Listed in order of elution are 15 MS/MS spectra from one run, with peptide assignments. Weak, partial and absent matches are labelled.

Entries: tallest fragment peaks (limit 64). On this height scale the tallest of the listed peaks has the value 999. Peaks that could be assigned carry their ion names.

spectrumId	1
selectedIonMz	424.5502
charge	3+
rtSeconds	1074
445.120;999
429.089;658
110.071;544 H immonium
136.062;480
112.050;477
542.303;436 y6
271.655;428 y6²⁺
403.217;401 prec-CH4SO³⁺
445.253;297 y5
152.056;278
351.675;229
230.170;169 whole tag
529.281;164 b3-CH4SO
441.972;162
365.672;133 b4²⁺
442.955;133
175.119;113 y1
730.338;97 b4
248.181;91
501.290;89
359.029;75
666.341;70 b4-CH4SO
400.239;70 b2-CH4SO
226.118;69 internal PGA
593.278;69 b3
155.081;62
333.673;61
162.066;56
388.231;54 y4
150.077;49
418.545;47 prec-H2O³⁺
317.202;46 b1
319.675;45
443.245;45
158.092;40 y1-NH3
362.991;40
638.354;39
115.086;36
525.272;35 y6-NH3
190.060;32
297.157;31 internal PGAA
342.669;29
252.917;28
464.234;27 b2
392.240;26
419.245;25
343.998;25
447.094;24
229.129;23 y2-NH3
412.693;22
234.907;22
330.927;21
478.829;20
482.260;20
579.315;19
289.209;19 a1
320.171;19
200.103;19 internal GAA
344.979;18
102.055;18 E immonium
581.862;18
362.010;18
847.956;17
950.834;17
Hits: {"(+229.16)-SM(+15.99)EHPGAAAR": 0.90}
PTMs: a TMT 6/10/11-plex tag on the N-terminus and oxidation on M2
Intensity explained: 43%
Bonds covered: 7 of 9
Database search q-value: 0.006

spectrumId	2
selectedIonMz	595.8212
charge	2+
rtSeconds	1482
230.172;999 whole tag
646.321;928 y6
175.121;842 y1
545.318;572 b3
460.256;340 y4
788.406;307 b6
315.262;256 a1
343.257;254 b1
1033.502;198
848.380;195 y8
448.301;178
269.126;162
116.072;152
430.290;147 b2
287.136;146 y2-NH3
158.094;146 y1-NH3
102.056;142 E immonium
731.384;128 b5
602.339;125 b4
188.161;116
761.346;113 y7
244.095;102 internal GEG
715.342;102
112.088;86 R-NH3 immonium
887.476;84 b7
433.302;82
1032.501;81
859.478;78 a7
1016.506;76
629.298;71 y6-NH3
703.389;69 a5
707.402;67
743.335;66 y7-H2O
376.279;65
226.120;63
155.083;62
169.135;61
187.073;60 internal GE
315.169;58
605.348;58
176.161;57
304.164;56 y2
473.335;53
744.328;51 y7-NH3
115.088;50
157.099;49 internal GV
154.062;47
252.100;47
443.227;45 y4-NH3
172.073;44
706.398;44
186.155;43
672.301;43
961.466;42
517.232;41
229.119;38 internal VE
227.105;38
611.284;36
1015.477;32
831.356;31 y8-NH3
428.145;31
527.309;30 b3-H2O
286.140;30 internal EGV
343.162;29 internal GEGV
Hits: {"(+229.16)-ISN(+0.98)GEGVER": 0.99}
PTMs: a TMT 6/10/11-plex tag on the N-terminus and deamidation on N3
Intensity explained: 75%
Bonds covered: 8 of 8

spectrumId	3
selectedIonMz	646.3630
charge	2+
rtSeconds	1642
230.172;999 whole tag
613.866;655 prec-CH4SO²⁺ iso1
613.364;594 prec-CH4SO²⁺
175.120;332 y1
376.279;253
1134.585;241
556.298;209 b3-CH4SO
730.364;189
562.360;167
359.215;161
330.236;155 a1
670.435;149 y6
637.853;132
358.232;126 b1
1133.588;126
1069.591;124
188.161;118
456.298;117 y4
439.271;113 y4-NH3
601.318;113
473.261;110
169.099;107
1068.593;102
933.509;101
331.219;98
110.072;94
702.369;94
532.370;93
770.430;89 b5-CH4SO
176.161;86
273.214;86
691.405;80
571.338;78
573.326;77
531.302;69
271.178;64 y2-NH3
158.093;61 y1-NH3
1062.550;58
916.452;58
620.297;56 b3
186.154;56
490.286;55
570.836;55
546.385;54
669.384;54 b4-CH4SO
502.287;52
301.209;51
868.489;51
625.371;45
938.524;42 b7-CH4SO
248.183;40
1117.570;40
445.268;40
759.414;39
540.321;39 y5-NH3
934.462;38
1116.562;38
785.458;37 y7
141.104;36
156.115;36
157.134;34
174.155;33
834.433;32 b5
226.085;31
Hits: {"(+229.16)-QM(+15.99)DITPAIR via the M+2 peak": 0.99}
PTMs: a TMT 6/10/11-plex tag on the N-terminus and oxidation on M2
Intensity explained: 51%
Bonds covered: 5 of 8

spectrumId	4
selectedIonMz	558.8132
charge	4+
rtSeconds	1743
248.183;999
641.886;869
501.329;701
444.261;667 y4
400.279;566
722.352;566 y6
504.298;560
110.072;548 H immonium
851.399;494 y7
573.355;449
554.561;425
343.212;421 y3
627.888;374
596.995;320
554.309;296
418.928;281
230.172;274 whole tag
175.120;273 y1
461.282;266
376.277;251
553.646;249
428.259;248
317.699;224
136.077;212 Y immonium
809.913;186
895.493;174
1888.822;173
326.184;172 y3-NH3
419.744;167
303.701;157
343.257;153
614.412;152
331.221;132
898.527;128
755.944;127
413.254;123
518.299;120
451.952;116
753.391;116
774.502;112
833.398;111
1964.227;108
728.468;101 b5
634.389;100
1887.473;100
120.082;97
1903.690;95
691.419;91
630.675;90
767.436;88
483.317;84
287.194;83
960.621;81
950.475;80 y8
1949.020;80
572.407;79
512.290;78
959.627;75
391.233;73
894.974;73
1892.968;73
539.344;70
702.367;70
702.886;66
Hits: {"(+229.16)-ARGITINTSHVEYDTPAR via the M+2 peak": 0.80, "(+229.16)-ARGITIN(+0.98)TSHVEYDTPAR via the M+1 peak": 0.05}
Either deamidation, or the instrument picked a heavier isotope.

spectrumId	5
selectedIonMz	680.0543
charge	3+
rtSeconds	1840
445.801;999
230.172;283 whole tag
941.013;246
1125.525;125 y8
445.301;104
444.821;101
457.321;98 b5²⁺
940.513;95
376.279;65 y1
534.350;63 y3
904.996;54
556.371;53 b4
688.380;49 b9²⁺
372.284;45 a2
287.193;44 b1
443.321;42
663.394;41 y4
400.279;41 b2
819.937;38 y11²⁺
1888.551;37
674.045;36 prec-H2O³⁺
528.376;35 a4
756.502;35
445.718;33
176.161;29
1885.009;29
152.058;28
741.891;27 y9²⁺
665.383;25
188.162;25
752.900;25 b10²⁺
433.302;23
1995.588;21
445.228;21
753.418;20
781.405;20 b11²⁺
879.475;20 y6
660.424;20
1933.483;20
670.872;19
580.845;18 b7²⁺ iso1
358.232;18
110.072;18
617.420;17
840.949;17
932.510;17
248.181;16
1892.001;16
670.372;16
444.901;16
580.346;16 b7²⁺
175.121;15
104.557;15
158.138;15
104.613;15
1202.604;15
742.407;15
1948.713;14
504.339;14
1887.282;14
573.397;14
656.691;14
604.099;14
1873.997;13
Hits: {"[+229.1629]-GIGVK[+229.1629]PC[+45.9877]SEEGTK[+229.1629]": 0.90}

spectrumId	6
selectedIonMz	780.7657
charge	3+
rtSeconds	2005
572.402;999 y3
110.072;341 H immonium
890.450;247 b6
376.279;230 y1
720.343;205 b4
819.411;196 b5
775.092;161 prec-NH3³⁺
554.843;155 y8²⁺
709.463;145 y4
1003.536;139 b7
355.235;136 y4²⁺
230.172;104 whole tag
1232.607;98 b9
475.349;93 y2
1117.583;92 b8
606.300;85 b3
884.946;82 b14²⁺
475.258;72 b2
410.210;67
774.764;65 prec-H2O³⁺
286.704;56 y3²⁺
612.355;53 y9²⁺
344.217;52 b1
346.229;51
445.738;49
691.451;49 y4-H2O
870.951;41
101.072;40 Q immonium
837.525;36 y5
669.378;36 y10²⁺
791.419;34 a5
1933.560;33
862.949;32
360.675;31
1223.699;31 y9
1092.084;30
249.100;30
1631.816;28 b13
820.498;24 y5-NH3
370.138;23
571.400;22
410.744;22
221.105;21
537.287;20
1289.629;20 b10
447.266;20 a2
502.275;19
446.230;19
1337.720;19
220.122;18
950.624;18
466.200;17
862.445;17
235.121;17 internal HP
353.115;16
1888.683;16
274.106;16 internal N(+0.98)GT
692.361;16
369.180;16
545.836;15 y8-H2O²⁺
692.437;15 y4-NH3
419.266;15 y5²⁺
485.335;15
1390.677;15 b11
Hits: {"(+229.16)-NMMNVALNN(+0.98)GTLQHPVK(+229.16)": 0.99}
PTMs: a TMT 6/10/11-plex tag on the N-terminus, deamidation on N9 and a TMT 6/10/11-plex tag on K17
Intensity explained: 86%
Bonds covered: 16 of 16

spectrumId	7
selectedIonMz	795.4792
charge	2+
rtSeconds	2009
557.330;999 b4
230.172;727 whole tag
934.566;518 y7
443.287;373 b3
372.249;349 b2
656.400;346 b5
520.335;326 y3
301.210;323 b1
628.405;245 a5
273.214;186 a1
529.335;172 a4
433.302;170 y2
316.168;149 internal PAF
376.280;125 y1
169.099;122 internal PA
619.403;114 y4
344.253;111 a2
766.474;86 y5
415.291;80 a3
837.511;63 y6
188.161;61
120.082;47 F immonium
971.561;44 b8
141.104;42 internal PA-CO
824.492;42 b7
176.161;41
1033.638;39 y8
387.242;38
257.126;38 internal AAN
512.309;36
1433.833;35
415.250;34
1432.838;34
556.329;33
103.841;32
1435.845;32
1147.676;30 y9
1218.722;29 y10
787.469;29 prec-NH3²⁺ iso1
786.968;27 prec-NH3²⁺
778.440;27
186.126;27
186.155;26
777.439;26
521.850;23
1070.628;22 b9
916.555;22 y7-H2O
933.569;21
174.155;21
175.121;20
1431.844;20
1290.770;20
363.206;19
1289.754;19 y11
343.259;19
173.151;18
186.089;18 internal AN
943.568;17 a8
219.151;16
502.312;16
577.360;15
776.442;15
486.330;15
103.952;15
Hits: {"(+229.16)-AAANVPAFVSGK(+229.16)": 0.99}
PTMs: a TMT 6/10/11-plex tag on the N-terminus and a TMT 6/10/11-plex tag on K12
Intensity explained: 89%
Bonds covered: 11 of 11
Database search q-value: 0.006

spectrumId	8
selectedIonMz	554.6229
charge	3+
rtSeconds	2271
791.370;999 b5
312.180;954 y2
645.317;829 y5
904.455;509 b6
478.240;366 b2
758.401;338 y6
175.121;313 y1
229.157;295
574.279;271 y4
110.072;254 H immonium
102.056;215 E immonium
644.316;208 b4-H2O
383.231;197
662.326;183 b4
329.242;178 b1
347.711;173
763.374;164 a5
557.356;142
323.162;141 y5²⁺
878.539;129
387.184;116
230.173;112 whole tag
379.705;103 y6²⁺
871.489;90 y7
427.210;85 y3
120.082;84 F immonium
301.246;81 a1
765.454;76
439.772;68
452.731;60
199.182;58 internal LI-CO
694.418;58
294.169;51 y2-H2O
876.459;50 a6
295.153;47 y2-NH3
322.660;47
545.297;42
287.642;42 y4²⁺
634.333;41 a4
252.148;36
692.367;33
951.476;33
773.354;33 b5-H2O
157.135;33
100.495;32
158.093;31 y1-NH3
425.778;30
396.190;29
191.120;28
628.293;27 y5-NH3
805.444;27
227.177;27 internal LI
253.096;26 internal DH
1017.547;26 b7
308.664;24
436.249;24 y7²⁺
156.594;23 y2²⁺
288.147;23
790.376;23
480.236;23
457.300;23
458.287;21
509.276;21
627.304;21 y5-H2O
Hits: {"[+229.1629]-VC[+45.9877]PSELIAFDHR": 0.90}

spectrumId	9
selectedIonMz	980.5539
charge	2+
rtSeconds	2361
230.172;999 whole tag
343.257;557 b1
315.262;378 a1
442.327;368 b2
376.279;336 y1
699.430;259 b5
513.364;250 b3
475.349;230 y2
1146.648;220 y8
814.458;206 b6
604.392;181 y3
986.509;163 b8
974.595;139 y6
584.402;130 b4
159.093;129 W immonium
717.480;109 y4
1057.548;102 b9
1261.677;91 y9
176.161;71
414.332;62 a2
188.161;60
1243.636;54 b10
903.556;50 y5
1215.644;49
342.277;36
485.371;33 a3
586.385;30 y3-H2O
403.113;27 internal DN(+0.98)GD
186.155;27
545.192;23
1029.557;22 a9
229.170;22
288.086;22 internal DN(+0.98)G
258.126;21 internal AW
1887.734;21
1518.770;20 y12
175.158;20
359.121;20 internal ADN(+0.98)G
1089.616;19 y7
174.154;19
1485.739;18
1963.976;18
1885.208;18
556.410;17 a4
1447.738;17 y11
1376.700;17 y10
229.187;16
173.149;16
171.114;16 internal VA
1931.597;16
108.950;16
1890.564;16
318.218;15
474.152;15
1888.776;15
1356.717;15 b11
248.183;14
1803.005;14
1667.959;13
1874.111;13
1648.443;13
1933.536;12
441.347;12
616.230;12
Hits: {"(+229.16)-IVAADN(+0.98)GDAWLEVK(+229.16)": 0.99}
PTMs: a TMT 6/10/11-plex tag on the N-terminus, deamidation on N6 and a TMT 6/10/11-plex tag on K14
Intensity explained: 89%
Bonds covered: 13 of 13

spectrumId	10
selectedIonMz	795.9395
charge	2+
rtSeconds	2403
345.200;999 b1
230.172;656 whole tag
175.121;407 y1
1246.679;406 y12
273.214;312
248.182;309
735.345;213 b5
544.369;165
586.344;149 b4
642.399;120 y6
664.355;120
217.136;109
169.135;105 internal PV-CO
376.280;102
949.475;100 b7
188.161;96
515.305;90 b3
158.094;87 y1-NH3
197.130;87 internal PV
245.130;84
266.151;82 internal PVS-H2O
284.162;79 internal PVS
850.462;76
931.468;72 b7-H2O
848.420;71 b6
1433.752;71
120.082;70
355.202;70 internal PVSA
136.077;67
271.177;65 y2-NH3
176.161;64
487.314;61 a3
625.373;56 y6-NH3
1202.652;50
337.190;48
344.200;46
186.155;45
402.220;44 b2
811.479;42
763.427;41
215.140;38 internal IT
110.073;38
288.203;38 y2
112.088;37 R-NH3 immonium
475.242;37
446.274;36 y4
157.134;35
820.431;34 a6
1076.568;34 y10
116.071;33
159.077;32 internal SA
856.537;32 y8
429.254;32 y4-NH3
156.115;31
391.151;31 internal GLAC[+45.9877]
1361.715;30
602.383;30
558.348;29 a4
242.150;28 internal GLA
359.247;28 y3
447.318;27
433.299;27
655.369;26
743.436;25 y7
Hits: {"[+229.1629]-N[+0.9840]GLAC[+45.9877]ITPVSALR": 0.90}

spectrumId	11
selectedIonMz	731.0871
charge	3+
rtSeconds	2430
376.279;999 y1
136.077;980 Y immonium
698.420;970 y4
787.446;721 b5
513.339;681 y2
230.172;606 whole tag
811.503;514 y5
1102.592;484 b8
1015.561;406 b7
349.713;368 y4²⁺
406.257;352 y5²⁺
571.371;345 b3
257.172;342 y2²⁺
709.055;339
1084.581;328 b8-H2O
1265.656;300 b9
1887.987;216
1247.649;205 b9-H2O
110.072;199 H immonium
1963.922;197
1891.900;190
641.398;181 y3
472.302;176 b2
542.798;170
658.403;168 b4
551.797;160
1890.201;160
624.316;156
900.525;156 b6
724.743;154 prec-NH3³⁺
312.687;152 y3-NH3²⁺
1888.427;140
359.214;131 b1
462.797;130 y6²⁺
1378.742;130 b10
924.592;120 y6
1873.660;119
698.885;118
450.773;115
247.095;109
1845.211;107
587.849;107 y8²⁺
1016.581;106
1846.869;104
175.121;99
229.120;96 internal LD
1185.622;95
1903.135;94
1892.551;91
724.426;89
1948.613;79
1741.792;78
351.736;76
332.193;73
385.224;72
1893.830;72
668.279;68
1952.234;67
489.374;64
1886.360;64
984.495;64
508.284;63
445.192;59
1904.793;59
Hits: {"(+229.16)-EIVSELDSYIIGQHK(+229.16) via the M+2 peak": 0.99}
PTMs: a TMT 6/10/11-plex tag on the N-terminus and a TMT 6/10/11-plex tag on K15
Intensity explained: 73%
Bonds covered: 14 of 14

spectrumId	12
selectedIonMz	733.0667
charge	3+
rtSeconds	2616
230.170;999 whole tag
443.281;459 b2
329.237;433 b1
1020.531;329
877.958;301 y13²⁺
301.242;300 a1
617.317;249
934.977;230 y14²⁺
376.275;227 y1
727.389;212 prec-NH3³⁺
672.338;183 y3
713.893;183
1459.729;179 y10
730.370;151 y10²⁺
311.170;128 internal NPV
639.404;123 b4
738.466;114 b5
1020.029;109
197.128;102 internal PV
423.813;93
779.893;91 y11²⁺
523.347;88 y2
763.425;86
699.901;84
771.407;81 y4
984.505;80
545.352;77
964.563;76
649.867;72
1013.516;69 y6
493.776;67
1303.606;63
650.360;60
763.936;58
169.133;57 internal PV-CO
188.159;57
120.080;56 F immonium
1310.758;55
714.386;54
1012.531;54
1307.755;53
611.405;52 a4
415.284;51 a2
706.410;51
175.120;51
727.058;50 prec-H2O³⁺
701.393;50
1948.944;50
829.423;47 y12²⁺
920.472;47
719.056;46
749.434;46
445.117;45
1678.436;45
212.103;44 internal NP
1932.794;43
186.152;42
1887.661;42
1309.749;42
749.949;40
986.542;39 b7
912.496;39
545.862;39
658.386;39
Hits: {"(+229.16)-VNPVVPEVVNQVC(+45.99)FK(+229.16) plus a sodium ion in place of a proton (+21.982 Da), site not determined": 0.40}

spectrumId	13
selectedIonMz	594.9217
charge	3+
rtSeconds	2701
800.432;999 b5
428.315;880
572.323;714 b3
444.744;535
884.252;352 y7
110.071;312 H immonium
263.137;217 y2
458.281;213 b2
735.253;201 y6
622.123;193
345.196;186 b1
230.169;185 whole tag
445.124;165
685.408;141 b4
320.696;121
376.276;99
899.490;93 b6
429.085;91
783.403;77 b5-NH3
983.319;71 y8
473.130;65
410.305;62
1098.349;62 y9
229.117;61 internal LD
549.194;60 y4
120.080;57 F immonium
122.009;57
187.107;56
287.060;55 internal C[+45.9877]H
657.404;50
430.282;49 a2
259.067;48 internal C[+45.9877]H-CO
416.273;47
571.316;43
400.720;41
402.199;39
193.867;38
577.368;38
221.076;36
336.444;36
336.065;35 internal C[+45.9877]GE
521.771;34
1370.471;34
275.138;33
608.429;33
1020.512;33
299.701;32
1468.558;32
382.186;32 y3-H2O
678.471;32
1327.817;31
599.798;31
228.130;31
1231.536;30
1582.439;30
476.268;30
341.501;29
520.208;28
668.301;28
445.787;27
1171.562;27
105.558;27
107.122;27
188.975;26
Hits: {"[+229.1629]-DLNLDVC[+45.9877]GEC[+45.9877]HPF": 0.90}

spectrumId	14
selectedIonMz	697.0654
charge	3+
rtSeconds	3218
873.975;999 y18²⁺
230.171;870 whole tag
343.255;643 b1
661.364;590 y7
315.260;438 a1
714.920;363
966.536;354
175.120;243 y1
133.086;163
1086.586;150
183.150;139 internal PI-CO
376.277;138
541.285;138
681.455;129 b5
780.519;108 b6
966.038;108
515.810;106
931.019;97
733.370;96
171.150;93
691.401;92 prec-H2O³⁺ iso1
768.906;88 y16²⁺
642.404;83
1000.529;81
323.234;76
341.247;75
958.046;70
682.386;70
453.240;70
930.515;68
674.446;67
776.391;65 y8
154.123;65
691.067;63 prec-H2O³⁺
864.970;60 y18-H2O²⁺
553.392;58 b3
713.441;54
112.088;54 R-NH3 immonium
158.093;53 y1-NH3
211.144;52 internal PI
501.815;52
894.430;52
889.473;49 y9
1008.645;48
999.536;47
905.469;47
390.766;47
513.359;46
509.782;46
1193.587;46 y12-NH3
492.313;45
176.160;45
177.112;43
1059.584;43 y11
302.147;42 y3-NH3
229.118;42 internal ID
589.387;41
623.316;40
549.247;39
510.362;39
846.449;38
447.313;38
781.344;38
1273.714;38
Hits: {"(+229.16)-LPIAGVVEAVIDGITAGSR + a sodium ion in place of a proton (+21.982 Da) (site open)": 0.90}

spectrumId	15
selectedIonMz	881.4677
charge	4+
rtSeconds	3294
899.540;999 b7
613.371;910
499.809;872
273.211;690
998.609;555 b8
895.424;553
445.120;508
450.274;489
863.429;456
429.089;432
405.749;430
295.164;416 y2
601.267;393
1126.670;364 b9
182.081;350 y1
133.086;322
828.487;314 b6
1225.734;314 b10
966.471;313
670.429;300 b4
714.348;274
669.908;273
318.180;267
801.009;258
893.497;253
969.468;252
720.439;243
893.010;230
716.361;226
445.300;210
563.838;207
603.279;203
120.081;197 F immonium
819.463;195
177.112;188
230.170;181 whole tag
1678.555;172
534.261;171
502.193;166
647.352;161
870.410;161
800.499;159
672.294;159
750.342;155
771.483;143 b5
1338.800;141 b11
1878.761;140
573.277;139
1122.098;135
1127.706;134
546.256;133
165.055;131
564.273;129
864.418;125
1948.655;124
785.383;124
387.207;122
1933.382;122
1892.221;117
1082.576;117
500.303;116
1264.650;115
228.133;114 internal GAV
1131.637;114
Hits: {"(+229.16)-LDLVTGAVQVLTDTFLDETPSIAPNGTMVIY": 0.90}
PTMs: a TMT 6/10/11-plex tag on the N-terminus
Intensity explained: 25%
Bonds covered: 10 of 30
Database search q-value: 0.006

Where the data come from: Protease for the digest: trypsin. Fragmentation was carried out by HCD.